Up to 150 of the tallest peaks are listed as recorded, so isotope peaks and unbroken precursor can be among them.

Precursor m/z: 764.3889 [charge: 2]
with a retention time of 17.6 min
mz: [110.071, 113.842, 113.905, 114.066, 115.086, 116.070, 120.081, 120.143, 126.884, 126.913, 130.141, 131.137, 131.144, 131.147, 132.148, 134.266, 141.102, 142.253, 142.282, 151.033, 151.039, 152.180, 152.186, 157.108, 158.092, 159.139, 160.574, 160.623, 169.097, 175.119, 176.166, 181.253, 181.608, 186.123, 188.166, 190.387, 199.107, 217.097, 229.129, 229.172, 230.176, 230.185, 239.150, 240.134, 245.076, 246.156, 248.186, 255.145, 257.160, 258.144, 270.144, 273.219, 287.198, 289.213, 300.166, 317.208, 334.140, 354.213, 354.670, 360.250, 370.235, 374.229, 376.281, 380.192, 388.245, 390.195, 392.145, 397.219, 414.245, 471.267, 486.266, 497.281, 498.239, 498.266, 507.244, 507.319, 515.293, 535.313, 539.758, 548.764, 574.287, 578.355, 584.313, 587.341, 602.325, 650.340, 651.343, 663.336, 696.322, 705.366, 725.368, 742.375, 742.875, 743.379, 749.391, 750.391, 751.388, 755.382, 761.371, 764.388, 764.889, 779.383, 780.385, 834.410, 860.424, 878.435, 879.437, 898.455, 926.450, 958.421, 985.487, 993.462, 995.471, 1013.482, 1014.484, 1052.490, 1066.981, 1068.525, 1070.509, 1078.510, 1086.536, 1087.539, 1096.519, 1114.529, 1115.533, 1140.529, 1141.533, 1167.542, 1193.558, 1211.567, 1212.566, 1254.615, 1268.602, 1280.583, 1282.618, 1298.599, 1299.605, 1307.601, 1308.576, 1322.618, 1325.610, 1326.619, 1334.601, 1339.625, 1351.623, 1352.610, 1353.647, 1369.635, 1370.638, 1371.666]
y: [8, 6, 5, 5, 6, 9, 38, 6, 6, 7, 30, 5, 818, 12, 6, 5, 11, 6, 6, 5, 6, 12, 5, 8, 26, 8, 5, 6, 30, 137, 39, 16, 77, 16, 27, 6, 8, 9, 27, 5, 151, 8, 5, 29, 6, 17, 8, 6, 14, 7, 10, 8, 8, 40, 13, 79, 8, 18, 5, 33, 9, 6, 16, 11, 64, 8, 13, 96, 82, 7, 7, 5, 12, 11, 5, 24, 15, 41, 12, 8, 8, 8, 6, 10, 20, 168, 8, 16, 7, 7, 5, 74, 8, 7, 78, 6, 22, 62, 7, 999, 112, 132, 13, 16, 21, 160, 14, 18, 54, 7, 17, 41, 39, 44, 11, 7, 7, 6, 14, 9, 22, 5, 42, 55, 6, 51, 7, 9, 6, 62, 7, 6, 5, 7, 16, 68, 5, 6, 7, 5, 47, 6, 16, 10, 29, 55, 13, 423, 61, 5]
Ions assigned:
m/z 175.119: y1 +R
m/z 246.156: y2 +A
m/z 414.245: y4 +PA
m/z 515.293: y5 +T
m/z 602.325: y6 +S
m/z 749.391: y7 +F
m/z 878.435: y8 +E
m/z 993.462: y9 +D
m/z 1140.529: y10 +F
m/z 317.208: b1 +(tmt)-S
m/z 388.245: b2 +A
m/z 535.313: b3 +F
m/z 650.340: b4 +D
m/z 779.383: b5 +E
m/z 926.450: b6 +F
m/z 1013.482: b7 +S
m/z 1114.529: b8 +T
m/z 1211.567: b9 +P
m/z 1282.618: b10 +A
m/z 1353.647: b11 +A
m/z 157.108: y1-18
m/z 158.092: y1-17
m/z 229.129: y2-17
m/z 300.166: y3-17
m/z 397.219: y4-17
m/z 497.281: y5-18
m/z 498.266: y5-17
m/z 584.313: y6-18
m/z 860.424: y8-18
m/z 370.235: b2-18
m/z 761.371: b5-18
m/z 995.471: b7-18
m/z 1096.519: b8-18
m/z 1193.558: b9-18
m/z 360.250: a2
m/z 507.319: a3
m/z 898.455: a6
m/z 985.487: a7
m/z 1086.536: a8
m/z 1254.615: a10
m/z 755.382: precursor-18^2
m/z 764.388: precursor^2
m/z 141.102: PA-28 internal
m/z 169.097: PA internal
m/z 199.107: TP internal
m/z 240.134: PAA internal
m/z 245.076: DE internal
m/z 270.144: TPA internal
m/z 334.140: AFD internal
m/z 392.145: FDE internal
m/z 120.081: Imm-F
m/z 130.141: reporter ion
m/z 131.137: reporter ion
m/z 131.144: reporter ion
m/z 131.147: reporter ion
m/z 132.148: reporter ion iso1
m/z 651.343: b4 iso1
m/z 750.391: y7 iso1
m/z 764.889: precursor^2 iso1
m/z 780.385: b5 iso1
m/z 879.437: y8 iso1
m/z 1014.484: b7 iso1
m/z 1087.539: a8 iso1
m/z 1115.533: b8 iso1
m/z 1141.533: y10 iso1
m/z 1212.566: b9 iso1
Peptide call: (tmt)-SAFDEFSTPAAR
ID confidence: 99%
Mods: a TMT 6/10/11-plex tag on the N-terminus
Formula: C65[13C]4H103N16[15N]O22
Error: +4.2 ppm

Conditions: Species: Escherichia coli. The sample: strain: DH5-alpha; material: cell lysate digest; medium: LB broth. enzyme=trypsin. Fragmentation by HCD; spectra measured on Orbitrap Fusion.